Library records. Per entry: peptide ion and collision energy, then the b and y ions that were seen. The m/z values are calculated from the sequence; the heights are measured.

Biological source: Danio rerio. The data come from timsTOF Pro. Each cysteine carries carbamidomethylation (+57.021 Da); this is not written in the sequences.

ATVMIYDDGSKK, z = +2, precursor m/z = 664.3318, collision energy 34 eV
272.1605	100	b3
362.2398	27	y3
403.2010	50	b4
419.2613	59	y4
516.2850	30	b5
534.2882	59	y5
649.3151	45	y6
794.3753	26	b7
812.3785	51	y7
909.4022	20	b8
925.4625	25	y8
1056.5031	43	y9
1155.5714	24	y10

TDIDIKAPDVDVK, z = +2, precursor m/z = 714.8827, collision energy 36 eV
217.0819	26	b2
246.1812	34	y2
330.1660	50	b3
361.2082	30	y3
445.1929	100	b4
460.2766	22	y4
558.2770	23	b5
575.3035	12	y5
672.3563	42	y6
686.3719	27	b6
743.3934	23	y7
757.4091	28	b7
854.4618	20	b8
871.4883	13	y8
969.4888	11	b9
984.5724	15	y9
1068.5571	13	b10
1099.5994	10	y10
1183.5841	28	b11

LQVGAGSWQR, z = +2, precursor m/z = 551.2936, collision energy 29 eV
242.1499	10	b2
303.1775	29	y2
341.2183	14	b3
398.2398	5	b4
469.2769	27	b5
489.2568	19	y3
576.2889	23	y4
633.3104	29	y5
704.3475	35	y6
761.3689	100	y7
860.4373	93	y8
988.4959	6	y9